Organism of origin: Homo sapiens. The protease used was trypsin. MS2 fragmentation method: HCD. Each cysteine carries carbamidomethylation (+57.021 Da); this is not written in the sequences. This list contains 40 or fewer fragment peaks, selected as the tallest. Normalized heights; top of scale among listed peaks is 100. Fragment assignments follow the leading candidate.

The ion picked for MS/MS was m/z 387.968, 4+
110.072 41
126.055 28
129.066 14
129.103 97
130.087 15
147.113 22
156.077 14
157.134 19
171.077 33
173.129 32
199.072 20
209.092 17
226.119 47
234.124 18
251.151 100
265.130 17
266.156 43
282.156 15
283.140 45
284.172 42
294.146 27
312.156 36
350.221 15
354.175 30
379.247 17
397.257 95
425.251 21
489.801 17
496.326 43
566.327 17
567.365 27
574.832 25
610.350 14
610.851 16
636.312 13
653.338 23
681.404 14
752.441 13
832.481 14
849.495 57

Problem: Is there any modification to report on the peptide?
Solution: None.

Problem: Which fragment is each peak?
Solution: 147.113 -> y1, 284.172 -> y2, 397.257 -> y3, 496.326 -> y4, 567.365 -> y5, 681.404 -> y6, 752.441 -> y7, 849.495 -> y8, 425.251 -> y8++, 574.832 -> y11++, 610.350 -> y12++, 129.103 -> y1-H2O, 130.087 -> y1-NH3, 379.247 -> y3-H2O, 199.072 -> b2-H2O, 312.156 -> b3-H2O, 129.066 -> int(AG), 251.151 -> int(LH), 283.140 -> int(PAN), 350.221 -> int(VLH), 354.175 -> int(PANA), 566.327 -> int(PANAVL), 110.072 -> imm. H, 610.851 -> y12++ M+1

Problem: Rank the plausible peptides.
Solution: ESLAGNKPANAVLHK 99%

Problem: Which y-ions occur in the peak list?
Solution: y1, y2, y3, y4, y5, y6, y7, y8, y11 and y12.

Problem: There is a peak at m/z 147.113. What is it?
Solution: m/z: 147.113 | Ion: y1 | Description: the last residue (K), charge 1+